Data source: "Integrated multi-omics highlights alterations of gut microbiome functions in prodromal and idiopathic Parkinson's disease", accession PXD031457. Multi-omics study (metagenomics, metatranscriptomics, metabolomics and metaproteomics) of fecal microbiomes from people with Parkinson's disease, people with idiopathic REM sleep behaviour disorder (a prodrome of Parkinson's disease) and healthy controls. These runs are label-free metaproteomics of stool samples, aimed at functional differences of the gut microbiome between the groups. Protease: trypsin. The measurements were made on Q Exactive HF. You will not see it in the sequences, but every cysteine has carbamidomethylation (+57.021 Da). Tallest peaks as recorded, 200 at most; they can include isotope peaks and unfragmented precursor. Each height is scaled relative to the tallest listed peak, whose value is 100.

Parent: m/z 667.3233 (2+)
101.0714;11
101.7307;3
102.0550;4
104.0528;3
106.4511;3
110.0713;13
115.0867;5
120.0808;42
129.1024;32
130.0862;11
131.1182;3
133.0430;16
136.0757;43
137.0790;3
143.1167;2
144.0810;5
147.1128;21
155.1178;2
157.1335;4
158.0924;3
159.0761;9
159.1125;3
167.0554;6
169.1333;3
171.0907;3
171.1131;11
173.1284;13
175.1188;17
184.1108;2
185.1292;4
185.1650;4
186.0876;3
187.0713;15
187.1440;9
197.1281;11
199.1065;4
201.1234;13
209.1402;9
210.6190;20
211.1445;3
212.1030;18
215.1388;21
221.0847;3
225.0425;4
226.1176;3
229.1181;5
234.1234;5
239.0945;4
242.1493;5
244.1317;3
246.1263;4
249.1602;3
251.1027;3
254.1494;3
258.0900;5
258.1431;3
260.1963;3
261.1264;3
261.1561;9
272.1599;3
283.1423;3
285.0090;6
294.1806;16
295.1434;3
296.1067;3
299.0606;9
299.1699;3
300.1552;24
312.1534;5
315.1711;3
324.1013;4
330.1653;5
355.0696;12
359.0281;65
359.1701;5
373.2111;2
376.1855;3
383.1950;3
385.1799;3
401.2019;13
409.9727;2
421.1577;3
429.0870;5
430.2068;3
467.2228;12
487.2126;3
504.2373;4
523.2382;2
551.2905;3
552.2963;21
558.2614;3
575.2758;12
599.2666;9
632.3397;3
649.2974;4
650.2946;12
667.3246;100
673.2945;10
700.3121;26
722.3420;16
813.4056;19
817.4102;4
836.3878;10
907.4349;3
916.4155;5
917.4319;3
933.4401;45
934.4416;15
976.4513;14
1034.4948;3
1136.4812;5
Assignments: y1 147.1128, y2 261.1561, y3 376.1855, y4 504.2373, y5 575.2758, y6 722.3420, y7 836.3878, y8 933.4401, y8^2 467.2228, y9 1034.4948, b2 187.0713, b3 300.1552, b4 401.2019, y1-18 129.1024, y1-17 130.0862, y2-17 244.1317, y4-17 487.2126, y8-17 916.4155, b4-18 383.1950, a2 159.0761, a3 272.1599, a4 373.2111, prec^2 667.3246, int DLT-18 312.1534, int DLT 330.1653, int PNF 359.1701, int PNFA 430.2068, int PNFAQ 558.2614, int PNFAQD 673.2945, Imm-Q 101.0714, Imm-F 120.0808, y8-17 13C 917.4319, y8 13C 934.4416
Call: ADLTPNFAQDNK
How sure: 0.99
Molecular formula: C57H88N16O21; Calculated monoisotopic mass: 1332.6310 Da; Error: +0.8 ppm; Bond coverage: 10 of 11